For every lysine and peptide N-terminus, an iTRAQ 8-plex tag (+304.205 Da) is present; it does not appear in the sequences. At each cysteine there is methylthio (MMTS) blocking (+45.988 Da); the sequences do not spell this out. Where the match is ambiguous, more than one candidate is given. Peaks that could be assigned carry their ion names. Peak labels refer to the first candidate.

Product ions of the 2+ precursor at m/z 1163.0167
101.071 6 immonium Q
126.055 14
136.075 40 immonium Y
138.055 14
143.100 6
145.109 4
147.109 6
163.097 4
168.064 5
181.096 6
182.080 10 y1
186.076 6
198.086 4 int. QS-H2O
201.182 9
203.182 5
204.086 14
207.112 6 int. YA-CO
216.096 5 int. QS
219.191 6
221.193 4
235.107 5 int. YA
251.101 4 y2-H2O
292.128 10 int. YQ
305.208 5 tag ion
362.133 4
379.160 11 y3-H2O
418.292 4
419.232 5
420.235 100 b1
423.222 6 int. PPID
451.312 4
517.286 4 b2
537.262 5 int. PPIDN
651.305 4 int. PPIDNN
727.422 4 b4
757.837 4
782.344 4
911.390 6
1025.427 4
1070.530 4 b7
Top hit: DPPIDNNMENSYAYQSY
Estimated confidence: 80%
Competing matches: anything else 20%
Observed mass: 2324.019 Da

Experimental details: Sample: Trichinella pseudospiralis. Excretory-secretory products of muscle larvae from three geographic isolates of Trichinella pseudospiralis (Russia, USA, Australia) were compared by iTRAQ-based quantitative proteomics. Each isolate was labelled with two iTRAQ channels, and all six were pooled, so every run holds all isolates. Conditions of this sample: material: excretory-secretory products of muscle larvae; time: muscle larva stage; isolates mixed: USA, Australia, Russia (2 channels each). Cleaved with trypsin. Analysis was carried out on Q Exactive.